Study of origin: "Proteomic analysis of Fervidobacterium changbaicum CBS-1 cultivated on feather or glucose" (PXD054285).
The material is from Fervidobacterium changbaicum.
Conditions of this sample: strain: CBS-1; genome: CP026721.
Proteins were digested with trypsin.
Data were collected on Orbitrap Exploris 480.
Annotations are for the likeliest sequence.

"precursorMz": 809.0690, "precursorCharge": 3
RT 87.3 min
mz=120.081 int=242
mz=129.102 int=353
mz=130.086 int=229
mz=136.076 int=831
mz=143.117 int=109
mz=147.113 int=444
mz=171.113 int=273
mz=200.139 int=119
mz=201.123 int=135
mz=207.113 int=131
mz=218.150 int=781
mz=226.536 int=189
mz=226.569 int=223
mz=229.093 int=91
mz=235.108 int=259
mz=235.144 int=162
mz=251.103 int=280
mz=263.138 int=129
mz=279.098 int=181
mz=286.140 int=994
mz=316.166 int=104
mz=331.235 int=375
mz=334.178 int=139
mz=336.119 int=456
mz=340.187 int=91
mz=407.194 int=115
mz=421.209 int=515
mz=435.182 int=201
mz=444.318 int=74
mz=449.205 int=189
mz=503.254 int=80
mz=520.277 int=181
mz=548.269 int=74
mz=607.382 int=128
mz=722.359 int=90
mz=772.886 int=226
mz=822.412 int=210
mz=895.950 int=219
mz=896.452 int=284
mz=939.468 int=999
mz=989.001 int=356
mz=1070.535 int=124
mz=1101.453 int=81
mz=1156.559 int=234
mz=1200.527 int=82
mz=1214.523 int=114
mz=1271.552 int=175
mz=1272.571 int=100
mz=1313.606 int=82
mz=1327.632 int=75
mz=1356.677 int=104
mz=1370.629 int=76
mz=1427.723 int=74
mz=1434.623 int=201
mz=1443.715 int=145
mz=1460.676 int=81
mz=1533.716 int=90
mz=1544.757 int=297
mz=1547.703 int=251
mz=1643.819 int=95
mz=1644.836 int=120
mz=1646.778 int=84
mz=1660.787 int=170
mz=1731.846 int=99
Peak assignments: [(147.113, "y1 +K"), (218.150, "y2 +A"), (331.235, "y3 +I"), (444.318, "y4 +I"), (607.382, "y5 +Y"), (1356.677, "y11"), (1443.715, "y12 +S"), (722.359, "y12++"), (1544.757, "y13 +T"), (772.886, "y13++"), (1643.819, "y14 +V"), (822.412, "y14++"), (895.950, "y15++ +F"), (939.468, "y16++ +S"), (989.001, "y17++ +V"), (1070.535, "y18++ +Y"), (1156.559, "y20++ +GD"), (171.113, "b2 +IG"), (286.140, "b3 +D"), (449.205, "b4 +Y"), (548.269, "b5 +V"), (1646.778, "b14"), (129.102, "y1-H2O"), (130.086, "y1-NH3"), (200.139, "y2-H2O"), (201.123, "y2-NH3"), (143.117, "a2"), (421.209, "a4"), (520.277, "a5"), (207.113, "SF-CO internal"), (235.108, "SF internal"), (235.144, "YV-CO internal"), (251.103, "SY internal"), (263.138, "YV internal"), (279.098, "DY internal"), (316.166, "VSF-H2O internal"), (334.178, "VSF internal"), (336.119, "GDY internal"), (120.081, "immonium F"), (136.076, "immonium Y"), (896.452, "y15++ 13C"), (1644.836, "y14 13C")]
Candidate sequences:
1. IGDYVSFVTSYEERGDYIIAK (confidence 99%)
Modifications: none; Chemical formula: C111H165N25O36; Monoisotopic mass: 2424.1849 Da; Error: +0.1 ppm; Cleavages seen: 16 of 20; Source protein: M42 family peptidase (CBS1_04250, A0ABX5QRI4); Position in protein: 146-166; Protein's organism: Fervidobacterium changbaicum; Precursor neutral mass: 2424.185 Da